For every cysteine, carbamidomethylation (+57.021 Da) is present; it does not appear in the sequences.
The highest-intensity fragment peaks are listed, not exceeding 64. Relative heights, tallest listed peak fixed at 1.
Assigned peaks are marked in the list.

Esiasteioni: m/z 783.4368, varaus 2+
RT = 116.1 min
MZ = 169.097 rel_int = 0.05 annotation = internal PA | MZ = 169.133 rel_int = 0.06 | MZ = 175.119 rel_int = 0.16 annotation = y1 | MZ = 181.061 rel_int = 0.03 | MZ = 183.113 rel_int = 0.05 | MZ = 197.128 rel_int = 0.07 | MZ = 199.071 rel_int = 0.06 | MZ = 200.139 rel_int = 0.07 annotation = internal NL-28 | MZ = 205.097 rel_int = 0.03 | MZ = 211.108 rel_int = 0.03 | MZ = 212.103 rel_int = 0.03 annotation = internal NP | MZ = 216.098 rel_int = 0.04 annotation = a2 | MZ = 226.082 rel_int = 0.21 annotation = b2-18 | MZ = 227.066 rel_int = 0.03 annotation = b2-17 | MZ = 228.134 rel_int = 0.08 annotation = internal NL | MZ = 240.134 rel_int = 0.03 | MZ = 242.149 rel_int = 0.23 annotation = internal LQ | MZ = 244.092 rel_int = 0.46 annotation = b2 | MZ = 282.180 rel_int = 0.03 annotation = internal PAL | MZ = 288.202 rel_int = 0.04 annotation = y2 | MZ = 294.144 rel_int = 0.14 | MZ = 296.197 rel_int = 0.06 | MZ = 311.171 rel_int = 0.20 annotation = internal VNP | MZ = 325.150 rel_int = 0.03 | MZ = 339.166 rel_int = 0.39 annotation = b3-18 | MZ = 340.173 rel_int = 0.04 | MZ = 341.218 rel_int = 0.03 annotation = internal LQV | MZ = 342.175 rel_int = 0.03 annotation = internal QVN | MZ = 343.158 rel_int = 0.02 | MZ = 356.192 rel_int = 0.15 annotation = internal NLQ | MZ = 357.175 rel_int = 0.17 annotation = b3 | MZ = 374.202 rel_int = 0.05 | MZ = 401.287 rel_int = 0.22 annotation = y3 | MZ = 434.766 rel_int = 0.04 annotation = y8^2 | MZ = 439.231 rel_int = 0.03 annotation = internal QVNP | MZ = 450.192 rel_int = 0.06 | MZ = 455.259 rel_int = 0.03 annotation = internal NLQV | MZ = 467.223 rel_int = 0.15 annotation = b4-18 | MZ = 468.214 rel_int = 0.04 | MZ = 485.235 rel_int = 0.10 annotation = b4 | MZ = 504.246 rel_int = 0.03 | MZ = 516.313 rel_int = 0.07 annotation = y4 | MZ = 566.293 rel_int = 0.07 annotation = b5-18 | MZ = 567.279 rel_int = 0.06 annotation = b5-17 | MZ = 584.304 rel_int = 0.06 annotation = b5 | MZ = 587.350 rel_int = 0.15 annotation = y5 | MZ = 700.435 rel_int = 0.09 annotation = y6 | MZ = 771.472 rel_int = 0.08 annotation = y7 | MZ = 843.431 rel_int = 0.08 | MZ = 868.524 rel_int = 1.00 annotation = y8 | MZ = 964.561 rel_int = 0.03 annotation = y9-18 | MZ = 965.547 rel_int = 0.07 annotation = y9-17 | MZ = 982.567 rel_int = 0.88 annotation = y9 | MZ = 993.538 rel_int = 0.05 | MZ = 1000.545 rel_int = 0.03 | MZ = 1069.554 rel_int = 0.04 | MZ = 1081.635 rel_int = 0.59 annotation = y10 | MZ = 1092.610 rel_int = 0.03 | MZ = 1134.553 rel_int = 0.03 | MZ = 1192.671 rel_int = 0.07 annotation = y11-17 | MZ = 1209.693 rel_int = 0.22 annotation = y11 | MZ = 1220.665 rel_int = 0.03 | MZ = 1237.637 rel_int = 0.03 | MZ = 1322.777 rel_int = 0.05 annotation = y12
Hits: {"ENLQVNPALADLLR": 0.99}
Mods: none | Precursor error: +1.1 ppm | Share of listed intensity explained: 85% | Bond coverage: 12 of 13 | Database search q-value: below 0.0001 | Protein's organism: Ruegeria pomeroyi | Measured neutral mass: 1564.859 Da

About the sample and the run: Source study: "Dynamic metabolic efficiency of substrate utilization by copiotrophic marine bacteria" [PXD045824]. Organisms in this study: Alteromonas macleodii and Ruegeria pomeroyi DSS-3. Experimental condition: strain: DSS-3; material: cells; medium: acetate. Proteins were proteolysed with trypsin. The instrument used was Orbitrap Fusion.